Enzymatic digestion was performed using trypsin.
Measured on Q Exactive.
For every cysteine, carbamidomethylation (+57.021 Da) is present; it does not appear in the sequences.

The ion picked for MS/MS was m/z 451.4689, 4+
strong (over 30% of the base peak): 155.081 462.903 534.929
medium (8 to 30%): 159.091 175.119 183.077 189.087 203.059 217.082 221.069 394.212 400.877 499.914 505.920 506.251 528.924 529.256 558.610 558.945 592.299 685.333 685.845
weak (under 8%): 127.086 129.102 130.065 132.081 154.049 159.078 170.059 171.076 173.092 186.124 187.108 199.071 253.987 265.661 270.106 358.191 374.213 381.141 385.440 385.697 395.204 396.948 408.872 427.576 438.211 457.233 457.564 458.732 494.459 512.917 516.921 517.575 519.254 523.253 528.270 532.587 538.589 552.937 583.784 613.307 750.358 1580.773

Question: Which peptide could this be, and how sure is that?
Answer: EASEWQREQERAQR
How sure: 99%

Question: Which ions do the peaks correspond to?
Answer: 159.091 is immonium W, 173.092 is a2, 175.119 is y1, 183.077 is b2-H2O, 189.087 is int SE-CO, 199.071 is int SE-H2O, 217.082 is int SE, 265.661 is y4²⁺, 270.106 is b3-H2O, 358.191 is y8³⁺, 374.213 is y3, 385.697 is y6-NH3²⁺, 394.212 is y6²⁺, 400.877 is y9³⁺, 458.732 is y7²⁺, 462.903 is y10³⁺, 505.920 is y11³⁺, 506.251 is y11³⁺ 13C, 528.270 is y8-NH3²⁺, 534.929 is y12³⁺, 558.610 is y13³⁺, 558.945 is y13³⁺ 13C, 592.299 is y9-NH3²⁺, 685.333 is y10-NH3²⁺

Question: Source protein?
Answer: Uncharacterized protein (C3747_136g108, A0A2V2W9E3, Trypanosoma cruzi), residues 359 to 372; the same sequence is also encoded elsewhere (other genes: 2).

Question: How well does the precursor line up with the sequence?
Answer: Calculated m/z: 451.4687; error: +0.5 ppm.

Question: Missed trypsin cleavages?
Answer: 2 missed, following R7 and R11.

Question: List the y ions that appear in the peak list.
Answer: y1, y3, y4, y6, y7, y8, y9, y10, y11, y12 and y13.